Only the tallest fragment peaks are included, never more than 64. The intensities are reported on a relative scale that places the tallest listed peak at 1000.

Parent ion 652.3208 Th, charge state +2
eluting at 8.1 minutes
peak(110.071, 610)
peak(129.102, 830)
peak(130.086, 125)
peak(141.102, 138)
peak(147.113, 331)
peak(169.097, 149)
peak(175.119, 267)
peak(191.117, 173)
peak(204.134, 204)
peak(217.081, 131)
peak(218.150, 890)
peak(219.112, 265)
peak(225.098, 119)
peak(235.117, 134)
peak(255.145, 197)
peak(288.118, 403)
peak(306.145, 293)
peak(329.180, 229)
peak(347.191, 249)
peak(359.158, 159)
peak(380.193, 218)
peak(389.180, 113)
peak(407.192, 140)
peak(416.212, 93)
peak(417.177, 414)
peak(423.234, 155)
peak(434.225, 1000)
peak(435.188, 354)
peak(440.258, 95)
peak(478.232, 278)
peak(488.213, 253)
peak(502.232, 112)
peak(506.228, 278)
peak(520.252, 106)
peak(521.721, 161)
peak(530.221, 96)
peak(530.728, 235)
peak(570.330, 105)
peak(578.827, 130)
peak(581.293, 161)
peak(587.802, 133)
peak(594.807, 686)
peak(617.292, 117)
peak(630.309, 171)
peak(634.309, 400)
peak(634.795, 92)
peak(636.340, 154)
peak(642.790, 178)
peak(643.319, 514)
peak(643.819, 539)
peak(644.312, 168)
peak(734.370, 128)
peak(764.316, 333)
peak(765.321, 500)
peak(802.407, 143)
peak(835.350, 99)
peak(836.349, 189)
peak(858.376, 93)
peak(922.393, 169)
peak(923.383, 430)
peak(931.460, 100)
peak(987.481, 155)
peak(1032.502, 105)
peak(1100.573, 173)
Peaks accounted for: 175.12 -> y1 +R, 802.41 -> y7, 931.46 -> y8 +E, 1032.50 -> y9 +T, 594.81 -> y10^2+ +R, 502.23 -> b4, 858.38 -> b7 +QNN, 643.32 -> precursor-H2O^2+, 643.82 -> precursor-NH3^2+
Putative peptide: DRTEQNNLASR [very high, 99%]
Modifications: none | Molecular formula: C50H86N20O21 | Monoisotopic mass: 1302.6276 Da | Precursor error: -0.5 ppm | Cleavages seen: 6 of 10 | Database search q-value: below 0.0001 | From protein: Sulfatase (Amuc_0565, B2UPC5) | Location: 498-508 | Species: Akkermansia muciniphila | Stretches of unproven order: Q5-N7, L8-S10

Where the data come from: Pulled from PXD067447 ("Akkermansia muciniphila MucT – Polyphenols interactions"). The sample under study is from Akkermansia muciniphila ATCC BAA-835. Conditions of this sample: strain: MucT (ATCC BAA-835); material: cells; medium: basal medium; treatment: vehicle control; time: 12 h. Protease used: trypsin. The spectra come from Orbitrap Exploris 480, and fragmentation was by HCD.